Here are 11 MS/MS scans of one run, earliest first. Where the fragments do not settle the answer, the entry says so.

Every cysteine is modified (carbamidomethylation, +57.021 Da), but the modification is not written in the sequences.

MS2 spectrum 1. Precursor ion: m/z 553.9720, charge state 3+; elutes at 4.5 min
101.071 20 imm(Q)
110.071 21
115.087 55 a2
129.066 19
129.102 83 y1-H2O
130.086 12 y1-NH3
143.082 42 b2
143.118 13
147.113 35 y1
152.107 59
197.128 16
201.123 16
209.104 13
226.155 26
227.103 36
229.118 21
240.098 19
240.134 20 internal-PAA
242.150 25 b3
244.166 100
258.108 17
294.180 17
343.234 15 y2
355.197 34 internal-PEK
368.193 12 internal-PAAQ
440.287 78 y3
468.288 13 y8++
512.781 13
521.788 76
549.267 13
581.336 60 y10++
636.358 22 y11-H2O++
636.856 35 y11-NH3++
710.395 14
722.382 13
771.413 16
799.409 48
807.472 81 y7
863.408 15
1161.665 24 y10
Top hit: AAVEQPEKPAAQPK(+68.03)K [90%]
PTMs: crotonylation on K14
Theoretical neutral mass: 1658.8992 Da
Bonds covered: 8 of 14
From protein: Small ribosomal subunit protein uS3 (rpsC, P0A7V5)
Species: Escherichia coli

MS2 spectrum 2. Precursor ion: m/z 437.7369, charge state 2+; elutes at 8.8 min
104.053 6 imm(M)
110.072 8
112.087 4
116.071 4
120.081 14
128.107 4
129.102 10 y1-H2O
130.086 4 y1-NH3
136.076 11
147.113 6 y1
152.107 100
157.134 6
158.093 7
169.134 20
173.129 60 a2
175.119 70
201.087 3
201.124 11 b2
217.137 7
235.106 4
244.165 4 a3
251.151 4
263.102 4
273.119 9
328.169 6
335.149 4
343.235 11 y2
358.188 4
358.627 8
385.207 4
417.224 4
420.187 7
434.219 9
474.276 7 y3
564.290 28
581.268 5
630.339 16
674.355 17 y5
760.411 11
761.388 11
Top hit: SIAEMK(+68.03)K [70%]

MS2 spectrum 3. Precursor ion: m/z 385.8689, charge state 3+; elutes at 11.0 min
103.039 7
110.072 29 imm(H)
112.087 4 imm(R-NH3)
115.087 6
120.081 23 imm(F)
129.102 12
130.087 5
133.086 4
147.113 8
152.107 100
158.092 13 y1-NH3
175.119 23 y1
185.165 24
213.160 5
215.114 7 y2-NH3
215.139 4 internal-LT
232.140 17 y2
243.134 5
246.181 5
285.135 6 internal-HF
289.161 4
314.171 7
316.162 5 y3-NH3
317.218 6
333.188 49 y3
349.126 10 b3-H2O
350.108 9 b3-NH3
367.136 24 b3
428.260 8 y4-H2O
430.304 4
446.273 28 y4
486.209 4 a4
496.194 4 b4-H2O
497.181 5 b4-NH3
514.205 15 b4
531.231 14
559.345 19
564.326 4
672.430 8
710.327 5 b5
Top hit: DNHFK(+68.03)LTGR [90%]
PTMs: crotonylation on K5
Theoretical neutral mass: 1154.5833 Da
Bonds covered: 6 of 8
From protein: PhoH-like protein (ybeZ, P0A9K5)
Species: Escherichia coli

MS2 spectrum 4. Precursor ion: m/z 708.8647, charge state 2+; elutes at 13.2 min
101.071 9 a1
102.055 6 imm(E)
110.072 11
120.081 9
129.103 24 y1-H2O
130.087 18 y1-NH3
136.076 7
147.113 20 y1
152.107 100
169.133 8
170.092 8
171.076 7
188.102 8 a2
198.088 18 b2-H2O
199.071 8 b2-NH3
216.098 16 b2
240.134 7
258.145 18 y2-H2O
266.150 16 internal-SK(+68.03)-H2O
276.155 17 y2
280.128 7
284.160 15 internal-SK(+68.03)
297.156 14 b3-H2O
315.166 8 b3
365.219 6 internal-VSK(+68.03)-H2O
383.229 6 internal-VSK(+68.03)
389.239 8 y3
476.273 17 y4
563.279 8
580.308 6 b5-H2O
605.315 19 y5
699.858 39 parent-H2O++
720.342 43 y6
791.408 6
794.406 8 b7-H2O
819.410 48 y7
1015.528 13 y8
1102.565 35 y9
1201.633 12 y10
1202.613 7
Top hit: QSVSK(+68.03)VDESLEK [90%]
PTMs: crotonylation on K5
Theoretical neutral mass: 1415.7144 Da
Bonds covered: 10 of 11
From protein: Chaperone protein HtpG (htpG, P0A6Z5)
Species: Escherichia coli

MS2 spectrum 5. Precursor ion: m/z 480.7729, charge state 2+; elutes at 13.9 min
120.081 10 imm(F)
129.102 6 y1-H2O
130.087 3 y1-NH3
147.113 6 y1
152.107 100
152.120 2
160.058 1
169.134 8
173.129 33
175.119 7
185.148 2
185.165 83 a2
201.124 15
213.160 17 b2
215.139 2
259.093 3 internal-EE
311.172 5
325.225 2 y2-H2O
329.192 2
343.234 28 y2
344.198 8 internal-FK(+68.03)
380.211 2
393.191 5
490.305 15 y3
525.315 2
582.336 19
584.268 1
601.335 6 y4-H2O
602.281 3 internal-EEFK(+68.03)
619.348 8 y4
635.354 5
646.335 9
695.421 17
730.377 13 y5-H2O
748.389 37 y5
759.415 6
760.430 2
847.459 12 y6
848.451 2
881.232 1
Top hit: LVEEFK(+68.03)K [90%]
PTMs: crotonylation on K6
Theoretical neutral mass: 959.5328 Da
Bonds covered: 6 of 6
From protein: Chaperone protein DnaK (dnaK, P0A6Z0)
Species: Escherichia coli

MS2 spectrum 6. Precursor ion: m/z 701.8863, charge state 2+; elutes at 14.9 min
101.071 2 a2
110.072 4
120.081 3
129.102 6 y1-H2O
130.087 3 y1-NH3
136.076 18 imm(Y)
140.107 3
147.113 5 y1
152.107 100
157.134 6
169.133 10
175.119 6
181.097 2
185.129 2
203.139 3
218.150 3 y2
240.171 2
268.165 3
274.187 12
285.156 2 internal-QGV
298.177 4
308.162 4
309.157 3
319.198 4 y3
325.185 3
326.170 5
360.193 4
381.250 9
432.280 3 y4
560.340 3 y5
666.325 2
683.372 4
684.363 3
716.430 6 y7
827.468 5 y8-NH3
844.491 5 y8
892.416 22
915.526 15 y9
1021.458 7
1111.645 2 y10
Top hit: GAYK(+68.03)AQGVQLTAK [90%]
PTMs: crotonylation on K4
Theoretical neutral mass: 1401.7616 Da
Bonds covered: 9 of 12
From protein: Outer membrane protein A (ompA, P0A911)
Species: Escherichia coli

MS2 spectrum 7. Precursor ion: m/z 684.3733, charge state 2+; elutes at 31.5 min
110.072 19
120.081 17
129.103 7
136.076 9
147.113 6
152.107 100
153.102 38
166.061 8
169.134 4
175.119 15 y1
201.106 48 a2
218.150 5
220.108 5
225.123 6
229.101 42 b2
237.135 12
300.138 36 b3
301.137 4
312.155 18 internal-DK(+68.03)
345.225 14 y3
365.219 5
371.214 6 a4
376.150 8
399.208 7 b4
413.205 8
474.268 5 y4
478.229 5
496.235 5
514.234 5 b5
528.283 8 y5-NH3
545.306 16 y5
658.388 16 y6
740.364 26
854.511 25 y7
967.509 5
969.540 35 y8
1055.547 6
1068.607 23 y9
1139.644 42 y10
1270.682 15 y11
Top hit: PMAVDK(+68.03)LAEGIR [90%]
PTMs: crotonylation on K6
Theoretical neutral mass: 1366.7279 Da
Bonds covered: 10 of 11
From protein: Transaldolase B (talB, P0A871)
Species: Escherichia coli

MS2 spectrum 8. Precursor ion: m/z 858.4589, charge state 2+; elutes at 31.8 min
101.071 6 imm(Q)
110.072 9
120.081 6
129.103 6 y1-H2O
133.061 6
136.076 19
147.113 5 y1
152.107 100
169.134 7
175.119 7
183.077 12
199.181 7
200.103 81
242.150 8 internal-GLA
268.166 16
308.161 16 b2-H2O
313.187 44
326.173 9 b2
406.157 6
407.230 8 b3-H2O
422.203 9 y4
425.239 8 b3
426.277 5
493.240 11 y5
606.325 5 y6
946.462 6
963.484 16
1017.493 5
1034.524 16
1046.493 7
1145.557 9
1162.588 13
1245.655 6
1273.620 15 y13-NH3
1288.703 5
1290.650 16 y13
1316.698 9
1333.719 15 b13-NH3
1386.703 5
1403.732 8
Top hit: EK(+68.03)VIN(+0.98)QLTGGLAGM(+15.99)AK at M+1 [35%]; EK(+68.03)VINQ(+0.98)LTGGLAGM(+15.99)AK at M+1 [5%]

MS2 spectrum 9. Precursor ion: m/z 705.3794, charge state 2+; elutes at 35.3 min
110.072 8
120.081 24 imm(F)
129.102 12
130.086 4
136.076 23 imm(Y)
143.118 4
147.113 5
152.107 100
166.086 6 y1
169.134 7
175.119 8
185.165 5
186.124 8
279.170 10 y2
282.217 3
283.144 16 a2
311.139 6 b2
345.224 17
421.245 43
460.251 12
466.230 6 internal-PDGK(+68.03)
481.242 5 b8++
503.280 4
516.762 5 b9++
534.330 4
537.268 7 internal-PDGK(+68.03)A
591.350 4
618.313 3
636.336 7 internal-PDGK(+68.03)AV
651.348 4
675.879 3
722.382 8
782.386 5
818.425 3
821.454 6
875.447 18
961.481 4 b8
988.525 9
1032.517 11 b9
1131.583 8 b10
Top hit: FYGKPDGK(+68.03)AVIF [40%]

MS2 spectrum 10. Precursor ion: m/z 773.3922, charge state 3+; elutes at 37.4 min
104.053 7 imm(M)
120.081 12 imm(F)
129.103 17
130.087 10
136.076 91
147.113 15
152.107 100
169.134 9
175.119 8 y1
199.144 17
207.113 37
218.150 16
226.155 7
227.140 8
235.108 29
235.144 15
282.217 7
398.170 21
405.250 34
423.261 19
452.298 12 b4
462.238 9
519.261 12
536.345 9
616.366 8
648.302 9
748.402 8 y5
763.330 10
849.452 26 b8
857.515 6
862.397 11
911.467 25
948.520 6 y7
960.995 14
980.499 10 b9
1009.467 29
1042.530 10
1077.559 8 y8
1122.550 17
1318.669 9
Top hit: RPVVPGDQMIM(+15.99)EVTFEK(+68.03)TR at M+1 [40%]

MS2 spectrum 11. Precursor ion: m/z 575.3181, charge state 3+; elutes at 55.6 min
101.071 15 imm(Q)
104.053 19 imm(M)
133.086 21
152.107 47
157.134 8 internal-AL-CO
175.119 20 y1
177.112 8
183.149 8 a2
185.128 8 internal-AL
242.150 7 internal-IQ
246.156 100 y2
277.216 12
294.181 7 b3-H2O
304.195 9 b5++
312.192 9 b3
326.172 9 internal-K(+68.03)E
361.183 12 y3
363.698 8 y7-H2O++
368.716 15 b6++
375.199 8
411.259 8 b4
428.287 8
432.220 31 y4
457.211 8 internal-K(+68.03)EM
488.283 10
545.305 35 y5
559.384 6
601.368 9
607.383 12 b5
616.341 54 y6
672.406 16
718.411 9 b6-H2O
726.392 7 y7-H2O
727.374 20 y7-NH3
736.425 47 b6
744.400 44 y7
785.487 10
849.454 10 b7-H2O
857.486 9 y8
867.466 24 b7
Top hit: PLTVK(+68.03)EMIQALADAR [90%]
PTMs: crotonylation on K5
Theoretical neutral mass: 1722.9338 Da
Bonds covered: 12 of 14
From protein: 1,4-dihydroxy-2-naphthoyl-CoA synthase (menB, P0ABU0)
Species: Escherichia coli

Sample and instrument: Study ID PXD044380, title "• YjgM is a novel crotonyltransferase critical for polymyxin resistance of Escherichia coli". The specimen is from Escherichia coli. Whole-cell protein digested with trypsin; crotonyl-lysine peptides enriched with anti-crotonyl resin; nanoLC on a 15 cm C18 column with a 40 min gradient; NSI Q Exactive Plus MS/MS. Sample conditions: material: whole-cell protein; genotype: wild type; extract: crotonyl-lysine peptide enrichment. The proteins underwent trypsin digestion. MS2 fragmentation method: HCD.